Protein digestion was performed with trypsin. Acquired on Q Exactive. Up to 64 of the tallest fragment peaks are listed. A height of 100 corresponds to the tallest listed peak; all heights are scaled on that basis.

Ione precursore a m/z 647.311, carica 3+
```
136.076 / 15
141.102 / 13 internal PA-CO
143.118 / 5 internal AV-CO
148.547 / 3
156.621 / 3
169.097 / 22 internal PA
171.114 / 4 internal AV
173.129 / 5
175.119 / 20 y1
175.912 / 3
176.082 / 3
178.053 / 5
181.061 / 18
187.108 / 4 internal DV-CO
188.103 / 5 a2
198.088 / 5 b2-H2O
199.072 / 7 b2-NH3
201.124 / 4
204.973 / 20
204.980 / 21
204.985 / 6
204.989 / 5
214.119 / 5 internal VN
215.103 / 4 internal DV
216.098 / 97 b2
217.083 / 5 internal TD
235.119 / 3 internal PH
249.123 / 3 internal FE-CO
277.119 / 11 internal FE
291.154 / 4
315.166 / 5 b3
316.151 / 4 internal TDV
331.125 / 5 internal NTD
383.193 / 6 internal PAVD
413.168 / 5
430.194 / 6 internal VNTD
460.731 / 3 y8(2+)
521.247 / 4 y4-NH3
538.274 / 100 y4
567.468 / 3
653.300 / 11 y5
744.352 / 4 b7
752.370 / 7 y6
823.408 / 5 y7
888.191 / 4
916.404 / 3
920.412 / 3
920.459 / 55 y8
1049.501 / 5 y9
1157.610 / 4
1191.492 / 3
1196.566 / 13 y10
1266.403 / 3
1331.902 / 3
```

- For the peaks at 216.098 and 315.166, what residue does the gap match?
  The gap comes to 99.068. The residue that fits is valine (V), residue mass 99.068.

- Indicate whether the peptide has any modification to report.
  None to report.

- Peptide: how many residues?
  Residue count: 17.

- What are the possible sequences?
  SQVNTDVFEPAVDPHER
Match probability: 0.99

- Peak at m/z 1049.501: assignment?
  What appears at m/z 1049.501 is y9, namely the last 9 residues (EPAVDPHER), charge 1+.

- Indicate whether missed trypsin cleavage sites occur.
  It has none.